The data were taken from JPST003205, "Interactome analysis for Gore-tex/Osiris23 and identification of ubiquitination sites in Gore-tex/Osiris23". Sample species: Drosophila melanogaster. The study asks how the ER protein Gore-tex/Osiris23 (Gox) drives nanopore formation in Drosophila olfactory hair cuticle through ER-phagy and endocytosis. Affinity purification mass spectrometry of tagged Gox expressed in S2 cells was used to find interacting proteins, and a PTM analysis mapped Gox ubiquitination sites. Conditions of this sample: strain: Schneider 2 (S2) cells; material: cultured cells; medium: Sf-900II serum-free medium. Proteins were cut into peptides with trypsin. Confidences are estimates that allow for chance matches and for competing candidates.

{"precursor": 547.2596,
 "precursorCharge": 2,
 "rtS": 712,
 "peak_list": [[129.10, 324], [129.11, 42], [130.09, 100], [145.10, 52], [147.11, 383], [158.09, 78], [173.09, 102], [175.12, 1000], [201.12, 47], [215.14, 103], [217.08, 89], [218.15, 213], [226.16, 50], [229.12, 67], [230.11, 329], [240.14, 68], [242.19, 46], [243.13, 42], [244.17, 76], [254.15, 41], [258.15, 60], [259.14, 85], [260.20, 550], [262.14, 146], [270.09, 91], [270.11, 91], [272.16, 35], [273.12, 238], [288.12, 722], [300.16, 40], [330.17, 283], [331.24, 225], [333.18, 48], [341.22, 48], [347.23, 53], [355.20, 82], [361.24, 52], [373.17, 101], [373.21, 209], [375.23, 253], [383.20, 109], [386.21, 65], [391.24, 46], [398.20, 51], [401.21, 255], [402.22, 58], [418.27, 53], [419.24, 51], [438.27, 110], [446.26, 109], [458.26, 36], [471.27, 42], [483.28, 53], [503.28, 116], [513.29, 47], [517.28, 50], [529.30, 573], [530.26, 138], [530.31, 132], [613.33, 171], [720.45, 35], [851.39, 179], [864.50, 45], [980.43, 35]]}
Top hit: LEGTTSNESR
Confidence: 0.98
Runners-up: none close
PTMs: none | Calculated monoisotopic mass: 1092.5047 Da | Mass error: -0.1 ppm | Intensity explained: 31% | Bond coverage: 5 of 9 | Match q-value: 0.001 | Protein match: Condensin complex subunit 1 (Cap-D2, Q9VAJ1) | Position in protein: 728-737 | Protein's organism: Drosophila melanogaster
Fragment annotation: 175.12 y_1, 851.39 y_8, 980.43 y_9, 243.13 b_2, 300.16 b_3, 401.21 b_4, 158.09 y_1-NH3, 383.20 b_4-H2O, 215.14 a_2, 272.16 a_3, 373.21 a_4, 288.12 int(EGT), 129.11 imm(R)